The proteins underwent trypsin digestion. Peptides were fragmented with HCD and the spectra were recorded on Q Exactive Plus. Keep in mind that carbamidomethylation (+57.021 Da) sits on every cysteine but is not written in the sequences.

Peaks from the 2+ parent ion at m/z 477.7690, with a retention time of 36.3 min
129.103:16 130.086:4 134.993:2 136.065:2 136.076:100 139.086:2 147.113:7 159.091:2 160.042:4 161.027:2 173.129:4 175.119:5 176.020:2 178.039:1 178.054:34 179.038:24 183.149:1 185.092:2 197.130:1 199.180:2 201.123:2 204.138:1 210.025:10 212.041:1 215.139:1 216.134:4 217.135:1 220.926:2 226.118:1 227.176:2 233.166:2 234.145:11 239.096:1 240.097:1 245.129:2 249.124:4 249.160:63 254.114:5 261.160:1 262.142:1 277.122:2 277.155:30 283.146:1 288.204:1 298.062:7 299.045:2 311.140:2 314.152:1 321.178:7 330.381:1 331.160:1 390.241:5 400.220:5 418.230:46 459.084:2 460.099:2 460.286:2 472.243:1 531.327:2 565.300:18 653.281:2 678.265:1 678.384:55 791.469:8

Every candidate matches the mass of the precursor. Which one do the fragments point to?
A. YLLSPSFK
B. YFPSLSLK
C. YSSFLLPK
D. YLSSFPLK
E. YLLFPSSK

Option E. Number of matched b and y ions: 6 for A, 3 for B, 2 for C, 4 for D and 9 for E.

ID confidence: 99%
Annotated peaks:
136.076,Imm-Y
249.160,a2
678.384,y6
418.230,y4
277.155,b2
565.300,y5
129.103,y1-H2O
234.145,y2
791.469,y7
147.113,y1
321.178,y3
390.241,b3
400.220,y4-H2O
130.086,y1-NH3
216.134,y2-H2O
199.180,int LL-CO
227.176,int LL
233.166,int LF-CO
185.092,int PS
245.129,int FP
261.160,int LF
217.135,int FP-CO